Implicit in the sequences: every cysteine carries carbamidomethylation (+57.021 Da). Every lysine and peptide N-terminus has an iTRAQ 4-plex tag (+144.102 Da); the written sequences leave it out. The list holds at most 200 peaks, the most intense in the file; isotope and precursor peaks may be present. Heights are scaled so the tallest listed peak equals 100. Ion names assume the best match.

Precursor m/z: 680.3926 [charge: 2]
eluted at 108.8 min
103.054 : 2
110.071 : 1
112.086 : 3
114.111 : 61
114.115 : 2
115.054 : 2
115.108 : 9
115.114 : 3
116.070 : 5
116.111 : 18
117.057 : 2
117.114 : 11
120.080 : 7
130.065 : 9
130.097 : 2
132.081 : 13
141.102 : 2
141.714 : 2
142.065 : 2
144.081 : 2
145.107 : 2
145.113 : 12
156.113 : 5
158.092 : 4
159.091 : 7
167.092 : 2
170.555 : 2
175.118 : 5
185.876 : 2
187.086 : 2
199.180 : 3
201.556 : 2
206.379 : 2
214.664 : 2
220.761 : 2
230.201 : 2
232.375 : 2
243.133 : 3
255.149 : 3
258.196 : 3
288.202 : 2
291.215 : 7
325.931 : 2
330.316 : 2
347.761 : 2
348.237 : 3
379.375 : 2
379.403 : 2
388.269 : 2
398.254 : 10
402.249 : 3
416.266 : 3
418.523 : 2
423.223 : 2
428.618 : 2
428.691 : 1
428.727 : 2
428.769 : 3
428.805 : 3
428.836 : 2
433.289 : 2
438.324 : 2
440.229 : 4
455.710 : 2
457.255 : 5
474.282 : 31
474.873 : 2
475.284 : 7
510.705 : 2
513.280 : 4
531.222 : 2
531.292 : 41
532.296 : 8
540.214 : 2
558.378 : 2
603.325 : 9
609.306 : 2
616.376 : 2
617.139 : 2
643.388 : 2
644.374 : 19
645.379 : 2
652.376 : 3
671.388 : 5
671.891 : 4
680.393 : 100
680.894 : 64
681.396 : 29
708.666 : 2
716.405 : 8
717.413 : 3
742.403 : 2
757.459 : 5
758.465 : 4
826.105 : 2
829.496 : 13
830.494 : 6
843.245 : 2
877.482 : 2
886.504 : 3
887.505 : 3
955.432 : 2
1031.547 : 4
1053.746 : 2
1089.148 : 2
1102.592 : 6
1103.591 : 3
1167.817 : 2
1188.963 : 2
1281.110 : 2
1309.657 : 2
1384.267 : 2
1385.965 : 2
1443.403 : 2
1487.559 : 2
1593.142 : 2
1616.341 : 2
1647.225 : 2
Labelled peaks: 680.39 is parent(2+); 680.89 is parent(2+) 13C; 114.11 is tag reporter; 531.29 is b4; 474.28 is y3; 681.40 is parent(2+) 13C2; 644.37 is b5; 116.11 is tag reporter; 829.50 is y6; 117.11 is tag reporter; 398.25 is b3-H2O; 603.33 is y4; 115.11 is tag reporter; 532.30 is b4 13C; 716.41 is y5; 159.09 is immonium W; 475.28 is y3 13C; 1102.59 is y9; 830.49 is y6 13C; 175.12 is y1; 671.39 is parent-H2O(2+); 757.46 is b6; 457.26 is y3-NH3; 158.09 is y1-NH3; 1031.55 is y8; 671.89 is parent-H2O(2+) 13C; 513.28 is b4-H2O; 758.47 is b6 13C; 886.50 is b7; 115.11 is tag reporter; 887.51 is b7 13C; 717.41 is y5 13C; 416.27 is b3; 243.13 is int LE; 112.09 is immonium R-NH3; 1103.59 is y9 13C; 258.20 is b1; 114.12 is tag reporter; 388.27 is a3; 645.38 is b5 13C; 230.20 is a1; 288.20 is y2; 616.38 is a5
Best hit: LASDLLEWIR
Confidence: 0.99
Competing matches: none
Formula: C60[13C]3H102N15[15N]O17
Calculated mass: 1358.7680 Da
Intensity explained: 72%
Observed mass: 1358.771 Da
Order taken from the database: none

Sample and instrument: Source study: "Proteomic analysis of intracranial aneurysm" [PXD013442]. The specimen is from Homo sapiens. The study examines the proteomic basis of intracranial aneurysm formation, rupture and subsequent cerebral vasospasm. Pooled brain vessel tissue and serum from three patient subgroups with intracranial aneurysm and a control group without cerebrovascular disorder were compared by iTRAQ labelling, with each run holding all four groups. The sample: material: brain vessel tissue; groups in itraq mix: control and three intracranial aneurysm subgroups (pooled). Proteins were subjected to digestion with trypsin. MS/MS on LTQ Orbitrap, fragmentation by HCD.